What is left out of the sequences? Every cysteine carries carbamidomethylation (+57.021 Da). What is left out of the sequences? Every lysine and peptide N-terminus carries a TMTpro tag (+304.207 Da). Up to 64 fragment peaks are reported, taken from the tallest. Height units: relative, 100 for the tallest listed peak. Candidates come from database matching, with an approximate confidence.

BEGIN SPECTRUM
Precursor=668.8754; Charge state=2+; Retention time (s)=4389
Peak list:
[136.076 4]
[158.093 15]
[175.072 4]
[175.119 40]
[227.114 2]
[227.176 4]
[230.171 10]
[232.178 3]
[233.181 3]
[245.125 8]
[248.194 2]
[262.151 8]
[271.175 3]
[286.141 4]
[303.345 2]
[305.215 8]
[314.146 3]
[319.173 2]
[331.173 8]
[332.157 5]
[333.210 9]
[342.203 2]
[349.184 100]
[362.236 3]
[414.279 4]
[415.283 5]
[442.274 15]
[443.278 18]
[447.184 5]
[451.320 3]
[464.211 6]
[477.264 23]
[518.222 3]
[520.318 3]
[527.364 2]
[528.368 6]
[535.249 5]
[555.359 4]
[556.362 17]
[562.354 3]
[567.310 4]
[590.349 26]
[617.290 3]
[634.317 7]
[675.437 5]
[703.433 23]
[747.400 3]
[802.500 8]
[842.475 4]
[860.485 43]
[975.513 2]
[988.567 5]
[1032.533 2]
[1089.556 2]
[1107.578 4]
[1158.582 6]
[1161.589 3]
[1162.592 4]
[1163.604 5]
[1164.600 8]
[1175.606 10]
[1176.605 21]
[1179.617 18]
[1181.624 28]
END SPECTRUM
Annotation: y1+ 175.119 | y2+ 262.151 | y3+ 349.184 | y4+ 464.211 | y5+ 535.249 | y6+ 634.317 | y7+ 747.400 | y8+ 860.485 | y9+ 975.513 | b1+ 362.236 | b2+ 477.264 | b3+ 590.349 | b4+ 703.433 | b5+ 802.500 | b7+ 988.567 | y1-NH3+ 158.093 | y2-NH3+ 245.125 | y3-H2O+ 331.173 | y3-NH3+ 332.157 | y4-NH3+ 447.184 | y5-NH3+ 518.222 | y6-NH3+ 617.290 | y8-H2O+ 842.475 | a3+ 562.354 | a4+ 675.437 | int. SS 175.072 | int. LI 227.176 | int. VAD 286.141 | int. DLI 342.203 | cleaved tag 305.215
Putative peptide: GDLIVADSSR (0.99)
Mods: only the fixed ones; Formula: C50[13C]7H98N14[15N]2O20; Monoisotopic mass: 1335.7319 Da; Precursor mass error: +3.3 ppm; Explained intensity: 62%; Backbone bonds with an ion: 9 of 9; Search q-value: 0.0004; Source protein: E3 ubiquitin-protein ligase TRIM32 (Trim32, Q66H79); Location: 589-598; Measured neutral mass: 1335.736 Da; Residues the ladder does not order: none

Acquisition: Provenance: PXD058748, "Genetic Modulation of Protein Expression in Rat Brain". The sample originates from Rattus norvegicus. Sample conditions: material: whole brain. Peptides were generated by digestion with trypsin. The instrument was Orbitrap Fusion, and the fragmentation method was HCD.